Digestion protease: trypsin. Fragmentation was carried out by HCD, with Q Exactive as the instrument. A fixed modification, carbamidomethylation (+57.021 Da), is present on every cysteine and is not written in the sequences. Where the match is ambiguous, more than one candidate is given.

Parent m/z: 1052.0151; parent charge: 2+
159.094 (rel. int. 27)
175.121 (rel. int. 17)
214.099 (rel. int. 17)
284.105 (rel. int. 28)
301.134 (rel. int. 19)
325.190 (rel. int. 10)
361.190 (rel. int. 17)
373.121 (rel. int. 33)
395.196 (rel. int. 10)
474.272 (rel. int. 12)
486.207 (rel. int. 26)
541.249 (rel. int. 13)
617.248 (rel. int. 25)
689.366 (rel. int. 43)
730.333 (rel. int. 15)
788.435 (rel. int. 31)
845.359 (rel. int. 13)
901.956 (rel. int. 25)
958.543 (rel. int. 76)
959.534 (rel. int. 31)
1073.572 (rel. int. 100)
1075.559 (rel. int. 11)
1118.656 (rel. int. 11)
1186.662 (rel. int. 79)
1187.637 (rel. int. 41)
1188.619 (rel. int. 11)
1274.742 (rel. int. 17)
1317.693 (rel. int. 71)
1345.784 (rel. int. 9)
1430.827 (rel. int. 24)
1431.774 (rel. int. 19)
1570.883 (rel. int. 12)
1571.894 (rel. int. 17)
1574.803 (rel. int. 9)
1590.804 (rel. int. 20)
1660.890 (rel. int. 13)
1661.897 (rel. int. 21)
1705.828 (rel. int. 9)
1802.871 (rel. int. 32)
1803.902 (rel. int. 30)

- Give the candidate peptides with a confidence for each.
  WNPDCLMIDGLVSQLGER (0.99)

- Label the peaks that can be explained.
  1073.572 y10 | 1186.662 y11 | 958.543 y9 | 1317.693 y12 | 689.366 y6 | 373.121 int(PDC) | 1802.871 y16 | 788.435 y7 | 284.105 b2-NH3 | 159.094 imm W | 486.207 int(PDCL) | 617.248 int(PDCLM) | 901.956 y16^2+ | 1590.804 y14 | 301.134 b2 | 361.190 y3 | 175.121 y1 | 730.333 int(PDCLMI) | 474.272 y4 | 1705.828 y15

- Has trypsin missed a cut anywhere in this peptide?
  None.